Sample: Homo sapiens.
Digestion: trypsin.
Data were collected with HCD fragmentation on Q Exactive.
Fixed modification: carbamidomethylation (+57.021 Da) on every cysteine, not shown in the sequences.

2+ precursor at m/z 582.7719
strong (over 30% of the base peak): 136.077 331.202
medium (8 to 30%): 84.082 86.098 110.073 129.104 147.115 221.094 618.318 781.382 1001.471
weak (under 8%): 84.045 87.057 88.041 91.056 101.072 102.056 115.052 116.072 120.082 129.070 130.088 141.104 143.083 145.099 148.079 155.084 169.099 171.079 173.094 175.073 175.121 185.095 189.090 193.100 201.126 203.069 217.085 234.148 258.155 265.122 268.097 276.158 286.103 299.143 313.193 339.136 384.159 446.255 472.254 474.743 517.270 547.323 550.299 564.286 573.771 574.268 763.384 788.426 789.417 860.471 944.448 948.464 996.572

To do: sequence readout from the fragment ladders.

The precursor at m/z 582.7719 with charge 2+ has a neutral mass of 1163.529 Da.

y-ion series, C-terminus onward, starting at 19.018 (water plus a proton):
y1 147.115: +128.097 = K
y2 234.148: +87.033 = S
y3 331.202: +97.054 = P
y ion 517.270: +186.068 = a mass that would fit W, or A + D, or E + G
y ion 618.318: +101.048 = T
y ion 781.382: +163.064 = Y
y ion 944.448: +163.066 = Y
y ion 1001.471: +57.023 = G
Subtract the last y ion from the whole peptide (MH+): 163.07 = Y

Reading the b ions from the N-terminus, with a proton (1.007) as the start:
b2 221.094: +220.087 = a mass that would fit G + Y
b3 384.159: +163.065 = Y

Together the steps give YGYYT(186.068 Da)PSK, with each open stretch written as its mass.

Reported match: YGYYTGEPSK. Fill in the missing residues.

186.068 Da is GE, whose residues add up to 186.064.
Its calculated mass is 1163.514 Da, and the precursor gives 1163.529.

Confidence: 99%
Marked peaks:
| m/z | ion |
|---|---|
| 84.045 | immonium E-H2O |
| 84.082 | immonium K-NH3 |
| 102.056 | immonium E |
| 129.104 | y1-H2O+ |
| 130.088 | y1-NH3+ |
| 136.077 | immonium Y |
| 147.115 | y1+ |
| 185.095 | int. PS |
| 193.100 | a2+ |
| 221.094 | b2+ |
| 234.148 | y2+ |
| 265.122 | int. YT |
| 313.193 | y3-H2O+ |
| 331.202 | y3+ |
| 384.159 | b3+ |
| 517.270 | y5+ |
| 573.771 | precursor-H2O++ |
| 574.268 | precursor-H2O++ isotope |
| 618.318 | y6+ |
| 781.382 | y7+ |
| 944.448 | y8+ |
| 1001.471 | y9+ |